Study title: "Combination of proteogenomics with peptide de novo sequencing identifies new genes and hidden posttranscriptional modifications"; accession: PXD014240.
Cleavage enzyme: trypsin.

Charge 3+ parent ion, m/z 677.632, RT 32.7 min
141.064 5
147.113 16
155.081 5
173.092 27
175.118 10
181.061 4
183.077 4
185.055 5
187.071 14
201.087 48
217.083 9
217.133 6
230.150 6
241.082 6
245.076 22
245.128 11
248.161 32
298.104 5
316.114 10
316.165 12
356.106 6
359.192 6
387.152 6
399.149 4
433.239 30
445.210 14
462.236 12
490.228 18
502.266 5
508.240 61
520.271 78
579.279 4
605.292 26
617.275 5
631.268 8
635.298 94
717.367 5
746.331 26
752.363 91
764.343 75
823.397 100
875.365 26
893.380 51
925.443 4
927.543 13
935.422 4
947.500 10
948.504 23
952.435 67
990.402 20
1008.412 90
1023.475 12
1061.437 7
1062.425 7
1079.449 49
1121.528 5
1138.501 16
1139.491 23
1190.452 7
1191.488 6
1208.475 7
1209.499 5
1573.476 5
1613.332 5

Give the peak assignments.
| m/z | ion |
|---|---|
| 823.40 | b7 |
| 635.30 | y6 |
| 752.36 | b6 |
| 1008.41 | y9 |
| 520.27 | y5 |
| 764.34 | y7 |
| 952.44 | b8 |
| 508.24 | b4 |
| 893.38 | y8 |
| 1079.45 | y10 |
| 201.09 | AE internal |
| 248.16 | y2 |
| 433.24 | y4 |
| 173.09 | AE-CO internal |
| 875.37 | y8-H2O |
| 605.29 | b5 |
| 746.33 | y7-H2O |
| 245.08 | DE internal |
| 990.40 | y9-H2O |
| 490.23 | b4-H2O |
| 1138.50 | b10 |
| 147.11 | y1 |
| 445.21 | PFAE internal |
| 187.07 | AD internal |
| 316.17 | PFA internal |
| 1023.48 | b9 |
| 245.13 | PF internal |
| 316.11 | EAD internal |
| 217.08 | DE-CO internal |
| 631.27 | y12-H2O++ |
| 1061.44 | y10-H2O |
| 1062.43 | y10-NH3 |
| 1208.48 | y11 |
| 230.15 | b2 |
| 359.19 | y3-NH3 |
| 217.13 | PF-CO internal |
| 387.15 | AEAD internal |
| 502.27 | y5-H2O |
| 298.10 | EAD-H2O internal |
| 183.08 | AE-H2O internal |
| 935.42 | b8-NH3 |

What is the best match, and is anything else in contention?
KTYDPFAEADEEDSGQTK (99%)